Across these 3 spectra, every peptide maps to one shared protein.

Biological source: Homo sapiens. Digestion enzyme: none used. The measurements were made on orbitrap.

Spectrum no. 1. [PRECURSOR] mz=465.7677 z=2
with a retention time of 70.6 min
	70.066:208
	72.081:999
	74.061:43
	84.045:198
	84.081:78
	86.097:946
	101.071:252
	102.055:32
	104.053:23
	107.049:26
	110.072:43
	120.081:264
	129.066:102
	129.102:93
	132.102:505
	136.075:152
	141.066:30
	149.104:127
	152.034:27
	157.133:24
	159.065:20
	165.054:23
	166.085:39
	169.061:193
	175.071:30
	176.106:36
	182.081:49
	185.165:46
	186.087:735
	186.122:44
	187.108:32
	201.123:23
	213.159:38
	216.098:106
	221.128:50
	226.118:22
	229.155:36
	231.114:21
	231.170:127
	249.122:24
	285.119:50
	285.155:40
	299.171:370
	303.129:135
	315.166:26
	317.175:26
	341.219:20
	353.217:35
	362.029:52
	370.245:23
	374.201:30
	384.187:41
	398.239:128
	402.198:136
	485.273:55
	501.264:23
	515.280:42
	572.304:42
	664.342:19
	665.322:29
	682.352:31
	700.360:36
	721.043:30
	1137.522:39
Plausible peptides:
* GQIVSSQVL (confident, 99%)
Peak assignments: 132.10 (y1+) | 231.17 (y2+) | 186.09 (b2+) | 299.17 (b3+) | 398.24 (b4+) | 485.27 (b5+) | 572.30 (b6+) | 700.36 (b7+) | 213.16 (y2-H2O+) | 341.22 (y3-H2O+) | 515.28 (y5-H2O+) | 169.06 (b2-NH3+) | 682.35 (b7-H2O+) | 370.25 (a4+) | 175.07 (internal-SS) | 187.11 (internal-VS) | 216.10 (internal-SQ) | 285.12 (internal-SSQ-H2O) | 303.13 (internal-SSQ) | 315.17 (internal-SQV) | 402.20 (internal-VSSQ) | 72.08 (imm. V) | 84.05 (imm. Q-NH3) | 86.10 (imm. L/I) | 101.07 (imm. Q)

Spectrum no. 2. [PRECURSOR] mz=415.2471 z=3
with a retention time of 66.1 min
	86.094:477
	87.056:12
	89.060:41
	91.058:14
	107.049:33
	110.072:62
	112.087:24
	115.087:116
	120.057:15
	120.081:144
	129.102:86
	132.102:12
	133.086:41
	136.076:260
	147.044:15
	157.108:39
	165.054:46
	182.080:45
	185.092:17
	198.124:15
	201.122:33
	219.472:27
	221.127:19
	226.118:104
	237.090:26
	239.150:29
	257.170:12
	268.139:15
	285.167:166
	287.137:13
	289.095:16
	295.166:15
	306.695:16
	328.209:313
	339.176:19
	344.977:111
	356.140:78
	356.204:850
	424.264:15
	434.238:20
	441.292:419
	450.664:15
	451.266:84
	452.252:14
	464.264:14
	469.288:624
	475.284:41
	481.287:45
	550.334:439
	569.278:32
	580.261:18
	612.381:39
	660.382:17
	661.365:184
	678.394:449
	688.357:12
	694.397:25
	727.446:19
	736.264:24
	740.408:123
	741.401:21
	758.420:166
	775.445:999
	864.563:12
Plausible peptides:
* RQALPQVRLY (confident, 99%)
Peak assignments: 182.08 (y1+) | 295.17 (y2+) | 451.27 (y3+) | 550.33 (y4+) | 678.39 (y5+) | 775.45 (y6+) | 285.17 (b2+) | 356.20 (b3+) | 469.29 (b4+) | 694.40 (b6+) | 475.28 (b8++) | 434.24 (y3-NH3+) | 661.37 (y5-NH3+) | 758.42 (y6-NH3+) | 268.14 (b2-NH3+) | 339.18 (b3-NH3+) | 257.17 (a2+) | 328.21 (a3+) | 441.29 (a4+) | 198.12 (internal-PQ-CO) | 226.12 (internal-PQ) | 481.29 (internal-PQVR) | 86.09 (imm. L/I) | 112.09 (imm. R-NH3) | 136.08 (imm. Y)

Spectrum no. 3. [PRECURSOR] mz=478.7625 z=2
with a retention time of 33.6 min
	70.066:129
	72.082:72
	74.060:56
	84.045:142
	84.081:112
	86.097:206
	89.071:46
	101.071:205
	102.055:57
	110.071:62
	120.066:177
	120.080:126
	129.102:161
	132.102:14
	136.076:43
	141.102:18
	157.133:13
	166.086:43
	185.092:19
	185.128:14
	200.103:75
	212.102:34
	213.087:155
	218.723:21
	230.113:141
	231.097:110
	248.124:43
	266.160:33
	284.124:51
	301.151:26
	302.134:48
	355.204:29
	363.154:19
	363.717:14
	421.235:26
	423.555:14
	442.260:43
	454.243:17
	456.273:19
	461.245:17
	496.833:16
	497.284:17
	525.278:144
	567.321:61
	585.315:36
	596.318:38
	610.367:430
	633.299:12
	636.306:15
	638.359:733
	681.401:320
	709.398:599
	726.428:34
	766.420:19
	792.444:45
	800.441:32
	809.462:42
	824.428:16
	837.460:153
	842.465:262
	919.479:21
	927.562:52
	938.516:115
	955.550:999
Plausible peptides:
* APREALAQT (confident, 99%)
Peak assignments: 120.07 (y1+) | 248.12 (y2+) | 454.24 (b4+) | 525.28 (b5+) | 638.36 (b6+) | 709.40 (b7+) | 355.20 (b7++) | 837.46 (b8+) | 102.06 (y1-H2O+) | 230.11 (y2-H2O+) | 231.10 (y2-NH3+) | 301.15 (y3-H2O+) | 302.13 (y3-NH3+) | 141.10 (a2+) | 497.28 (a5+) | 610.37 (a6+) | 681.40 (a7+) | 809.46 (a8+) | 567.32 (internal-PREAL) | 70.07 (imm. P) | 74.06 (imm. T) | 84.05 (imm. E-H2O) | 86.10 (imm. L/I) | 101.07 (imm. Q)

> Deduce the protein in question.
Copine-1 (CPNE1, Q99829).

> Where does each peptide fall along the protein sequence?
GQIVSSQVL (102-110), RQALPQVRLY (377-386), APREALAQT (492-500).

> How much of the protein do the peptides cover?
The protein has 537 residues and they cover 28 of them (5%).